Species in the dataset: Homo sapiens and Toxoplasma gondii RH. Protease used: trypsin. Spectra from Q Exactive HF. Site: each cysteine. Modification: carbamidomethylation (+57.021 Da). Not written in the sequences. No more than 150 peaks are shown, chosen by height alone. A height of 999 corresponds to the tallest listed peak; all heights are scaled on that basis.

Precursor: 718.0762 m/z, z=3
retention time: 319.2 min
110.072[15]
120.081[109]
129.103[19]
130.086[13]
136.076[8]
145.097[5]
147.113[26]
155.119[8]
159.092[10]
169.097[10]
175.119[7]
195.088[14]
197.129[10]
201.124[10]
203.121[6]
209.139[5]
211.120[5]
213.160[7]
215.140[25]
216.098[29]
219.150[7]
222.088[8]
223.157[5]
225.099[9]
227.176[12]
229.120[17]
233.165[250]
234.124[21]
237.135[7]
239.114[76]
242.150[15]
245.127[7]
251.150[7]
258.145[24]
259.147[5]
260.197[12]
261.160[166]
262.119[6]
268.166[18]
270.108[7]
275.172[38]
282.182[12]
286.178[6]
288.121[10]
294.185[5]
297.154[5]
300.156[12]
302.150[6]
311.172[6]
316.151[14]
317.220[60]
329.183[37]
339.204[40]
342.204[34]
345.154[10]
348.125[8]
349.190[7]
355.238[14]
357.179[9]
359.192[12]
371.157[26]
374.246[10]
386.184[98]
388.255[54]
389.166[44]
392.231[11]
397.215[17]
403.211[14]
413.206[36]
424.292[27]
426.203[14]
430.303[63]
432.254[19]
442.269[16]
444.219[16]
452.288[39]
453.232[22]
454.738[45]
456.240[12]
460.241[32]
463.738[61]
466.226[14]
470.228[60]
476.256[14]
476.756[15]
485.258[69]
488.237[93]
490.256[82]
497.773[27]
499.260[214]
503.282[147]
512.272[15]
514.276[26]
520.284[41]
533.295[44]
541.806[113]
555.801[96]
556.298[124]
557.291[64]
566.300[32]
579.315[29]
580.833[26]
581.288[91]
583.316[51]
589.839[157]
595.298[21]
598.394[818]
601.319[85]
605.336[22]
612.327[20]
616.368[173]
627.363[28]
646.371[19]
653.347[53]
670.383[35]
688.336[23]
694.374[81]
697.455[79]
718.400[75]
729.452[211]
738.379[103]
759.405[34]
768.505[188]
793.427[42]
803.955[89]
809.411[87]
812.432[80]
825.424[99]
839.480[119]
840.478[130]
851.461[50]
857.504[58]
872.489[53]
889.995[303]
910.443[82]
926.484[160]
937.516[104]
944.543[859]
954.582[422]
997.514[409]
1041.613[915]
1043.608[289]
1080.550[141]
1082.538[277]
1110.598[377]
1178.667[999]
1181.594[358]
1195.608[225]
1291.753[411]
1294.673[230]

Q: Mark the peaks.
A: 147.113 = y1 +K; 260.197 = y2 +I; 317.220 = y3 +G; 430.303 = y4 +L; 598.394 = y6 +PA; 697.455 = y7 +V; 768.505 = y8 +A; 954.582 = y9 +W; 1041.613 = y10 +S; 1178.667 = y11 +H; 589.839 = y11++; 1291.753 = y12 +I; 803.955 = y15++ +TDV; 839.480 = y16++ +A; 889.995 = y17++ +T; 261.160 = b2 +FL; 374.246 = b3 +I; 129.103 = y1-H2O; 130.086 = y1-NH3; 580.833 = y11-H2O++; 233.165 = a2; 169.097 = PA internal; 197.129 = VP internal; 213.160 = VI internal; 215.140 = IT internal; 223.157 = IH-CO internal; 225.099 = HS internal; 227.176 = LI internal; 242.150 = ALG internal; 251.150 = IH internal; 268.166 = AVP internal; 270.108 = ATD-H2O internal; 282.182 = PAL internal; 286.178 = ITA internal; 288.121 = ATD internal; 316.151 = TDV internal; 339.204 = AVPA internal; 345.154 = SWA internal; 355.238 = ALGI internal; 389.166 = TATD internal; 452.288 = PALGI internal; 110.072 = H immonium; 120.081 = F immonium; 159.092 = W immonium

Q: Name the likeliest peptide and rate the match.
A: {"FLITATDVIHSWAVPALGIK": 0.99}
Likely interfering peptide: THFKPSLDALVSQLLDIQK, 3+, precursor 718.41. Ions: 239.114 = b2; 275.172 = y2; 386.184 = b3; 388.255 = y3; 503.282 = y4; 514.276 = b4; 616.368 = y5; 729.452 = y6; 944.543 = y8; 997.514 = b9; 1043.608 = y9; 1110.598 = b10